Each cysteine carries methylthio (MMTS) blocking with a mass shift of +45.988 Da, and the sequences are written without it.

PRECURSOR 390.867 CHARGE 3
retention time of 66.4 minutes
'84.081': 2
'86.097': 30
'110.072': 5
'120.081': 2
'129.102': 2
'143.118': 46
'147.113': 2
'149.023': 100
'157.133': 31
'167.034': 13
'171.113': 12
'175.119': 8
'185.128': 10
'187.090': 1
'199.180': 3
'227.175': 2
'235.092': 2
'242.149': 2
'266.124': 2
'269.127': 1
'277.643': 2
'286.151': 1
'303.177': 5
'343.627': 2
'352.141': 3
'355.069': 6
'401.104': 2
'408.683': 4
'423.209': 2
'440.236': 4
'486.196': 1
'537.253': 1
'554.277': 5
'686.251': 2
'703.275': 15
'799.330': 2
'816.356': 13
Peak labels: y_1 175.12, y_2 303.18, y_3 440.24, y_4 554.28, y_4++ 277.64, y_5 703.28, y_5++ 352.14, y_6 816.36, y_6++ 408.68, b_2 171.11, b_3 242.15, y_2-NH3 286.15, y_3-NH3 423.21, y_4-NH3 537.25, y_4-NH3++ 269.13, y_5-NH3 686.25, y_5-NH3++ 343.63, y_6-NH3 799.33, a_2 143.12, int(AI-CO) 157.13, int(AI) 185.13, int(IL-CO) 199.18, int(IL) 227.18, int(HQ) 266.12, int(CNH) 401.10, imm L/I 86.10, imm H 110.07
Assignment: AVAILCNHQR, probability 99%
Modifications: only the fixed ones
Calculated monoisotopic mass: 1169.5798 Da
Share of listed intensity explained: 62%
Cleavages seen: 8 of 9
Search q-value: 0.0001
Neutral mass: 1169.579 Da
Order not shown by the fragments: A1-V2

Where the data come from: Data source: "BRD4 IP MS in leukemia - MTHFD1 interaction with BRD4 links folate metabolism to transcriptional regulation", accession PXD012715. The sample originates from Homo sapiens. Sample conditions: strain: MV4-11; material: nuclear extract of leukemia cells; treatment: anti-BRD4 pull-down; extract: BRD4 immunopurification, on-bead digest. Peptides were generated by digestion with trypsin. Acquisition details: instrument Q Exactive, fragmentation HCD.